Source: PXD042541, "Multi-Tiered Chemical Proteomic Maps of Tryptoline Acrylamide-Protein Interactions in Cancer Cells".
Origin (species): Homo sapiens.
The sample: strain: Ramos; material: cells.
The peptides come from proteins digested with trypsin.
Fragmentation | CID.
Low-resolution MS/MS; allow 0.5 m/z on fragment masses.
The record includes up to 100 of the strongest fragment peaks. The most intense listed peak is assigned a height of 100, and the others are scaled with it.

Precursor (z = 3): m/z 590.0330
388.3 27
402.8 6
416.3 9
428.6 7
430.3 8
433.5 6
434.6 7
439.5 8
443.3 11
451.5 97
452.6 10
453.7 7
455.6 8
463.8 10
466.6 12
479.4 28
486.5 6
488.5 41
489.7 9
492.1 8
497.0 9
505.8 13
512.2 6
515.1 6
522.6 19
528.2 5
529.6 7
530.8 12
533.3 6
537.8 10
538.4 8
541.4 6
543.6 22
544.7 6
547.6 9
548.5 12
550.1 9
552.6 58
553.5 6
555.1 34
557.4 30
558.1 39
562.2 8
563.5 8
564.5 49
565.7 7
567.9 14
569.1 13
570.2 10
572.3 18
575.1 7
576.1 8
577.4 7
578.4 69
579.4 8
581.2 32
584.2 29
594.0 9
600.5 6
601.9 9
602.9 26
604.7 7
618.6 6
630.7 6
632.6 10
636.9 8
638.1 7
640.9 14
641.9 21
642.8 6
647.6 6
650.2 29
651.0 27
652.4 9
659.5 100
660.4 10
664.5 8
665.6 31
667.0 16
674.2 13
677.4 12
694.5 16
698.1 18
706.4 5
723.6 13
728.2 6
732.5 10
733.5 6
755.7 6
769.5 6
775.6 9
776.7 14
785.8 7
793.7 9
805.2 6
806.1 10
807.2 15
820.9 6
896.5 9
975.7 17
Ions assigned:
451.5 → y1 +K[TMTpro]
564.5 → y2 +L
665.6 → y3 +T
793.7 → y4 +Q
555.1 → y7(2+) +DTV
547.6 → b2 +NK[TMTpro]
975.7 → b6
488.5 → b6(2+)
552.6 → b7(2+) +Q
659.5 → b9(2+) +TL
647.6 → y3-H2O
632.6 → a3
775.6 → b4 or y4-H2O
584.2 → p-H2O(3+)
452.6 → y1 13C
Top hit: NK[TMTpro]LDTVQTLK[TMTpro] (very likely, 95%)
Molecular formula: C66[13C]14H140N16[15N]4O23; Precursor error: +1.2 ppm; Intensity explained: 33%; Protein: S1 RNA-binding domain-containing protein 1 (SRBD1, Q8N5C6); Protein's organism: Homo sapiens; Measured neutral mass: 1767.077 Da